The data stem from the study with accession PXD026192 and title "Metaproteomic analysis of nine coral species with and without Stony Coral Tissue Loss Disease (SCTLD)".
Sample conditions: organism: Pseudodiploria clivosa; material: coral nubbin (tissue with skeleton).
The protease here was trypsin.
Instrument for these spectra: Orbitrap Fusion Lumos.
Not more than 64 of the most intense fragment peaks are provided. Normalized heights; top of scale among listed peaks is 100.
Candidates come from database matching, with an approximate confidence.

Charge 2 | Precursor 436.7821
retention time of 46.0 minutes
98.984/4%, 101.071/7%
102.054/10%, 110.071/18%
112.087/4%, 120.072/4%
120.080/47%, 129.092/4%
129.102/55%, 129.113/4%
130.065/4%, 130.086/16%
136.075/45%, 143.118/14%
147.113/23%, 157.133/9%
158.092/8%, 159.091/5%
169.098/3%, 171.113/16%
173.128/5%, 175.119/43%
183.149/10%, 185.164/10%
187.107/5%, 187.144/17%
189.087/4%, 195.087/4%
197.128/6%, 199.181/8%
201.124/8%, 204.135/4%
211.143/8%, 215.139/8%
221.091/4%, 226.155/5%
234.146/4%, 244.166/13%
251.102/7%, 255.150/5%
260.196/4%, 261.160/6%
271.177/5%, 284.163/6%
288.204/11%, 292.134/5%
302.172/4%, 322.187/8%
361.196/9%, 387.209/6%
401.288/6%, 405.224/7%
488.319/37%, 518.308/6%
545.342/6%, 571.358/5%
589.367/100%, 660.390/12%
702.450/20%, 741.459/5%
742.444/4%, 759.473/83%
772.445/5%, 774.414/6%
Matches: {"LGLTSLIR": "tentative", "LGITSLIR": "tentative"}
The I/L forms fit the peaks equally well.
Precursor neutral mass: 871.550 Da
Assignments for the leading candidate: {"imm R-NH3": 112.087, "imm R": 129.113, "a(2)": 143.118, "y(1)-NH3": 158.092, "b(2)": 171.113, "internal SL-CO": 173.128, "y(1)": 175.119, "internal LT-CO": 187.144, "internal TS": 189.087, "internal LT-H2O": 197.128, "internal SL": 201.124, "internal LT": 215.139, "y(2)-NH3": 271.177, "internal LTS-H2O": 284.163, "y(2)": 288.204, "internal LTS": 302.172, "y(3)": 401.288, "y(4)": 488.319, "y(5)-H2O": 571.358, "y(5)": 589.367, "y(6)": 702.450, "y(7)-H2O": 741.459, "y(7)-NH3": 742.444, "y(7)": 759.473}